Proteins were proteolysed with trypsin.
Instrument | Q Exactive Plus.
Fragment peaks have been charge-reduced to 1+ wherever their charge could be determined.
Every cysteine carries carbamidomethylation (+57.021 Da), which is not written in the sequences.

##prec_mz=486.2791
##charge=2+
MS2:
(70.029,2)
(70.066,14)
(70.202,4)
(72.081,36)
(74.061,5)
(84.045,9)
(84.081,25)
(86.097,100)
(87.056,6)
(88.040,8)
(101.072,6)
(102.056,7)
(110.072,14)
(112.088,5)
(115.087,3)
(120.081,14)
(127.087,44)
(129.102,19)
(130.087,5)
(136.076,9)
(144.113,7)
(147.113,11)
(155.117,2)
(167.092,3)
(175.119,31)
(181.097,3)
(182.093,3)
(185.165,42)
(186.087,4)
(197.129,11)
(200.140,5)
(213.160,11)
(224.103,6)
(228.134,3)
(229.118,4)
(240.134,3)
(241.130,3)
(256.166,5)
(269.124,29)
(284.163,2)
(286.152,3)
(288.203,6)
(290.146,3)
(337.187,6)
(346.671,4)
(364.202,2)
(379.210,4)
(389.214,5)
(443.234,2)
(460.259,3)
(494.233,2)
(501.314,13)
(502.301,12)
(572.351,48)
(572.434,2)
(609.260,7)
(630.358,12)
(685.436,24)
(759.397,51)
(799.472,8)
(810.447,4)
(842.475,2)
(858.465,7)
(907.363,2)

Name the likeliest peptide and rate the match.
IVEQLVDR
Conf.: 99%

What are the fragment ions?
72.081: imm(V), 84.045: imm(E-H2O), 86.097: imm(L/I), 88.040: imm(D), 101.072: imm(Q), 102.056: imm(E), 112.088: imm(R-NH3), 175.119: y1, 185.165: a2, 213.160: b2, 229.118: internal VE, 290.146: y2, 389.214: y3, 502.301: y4, 630.358: y5, 759.397: y6, 858.465: y7

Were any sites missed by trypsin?
Zero.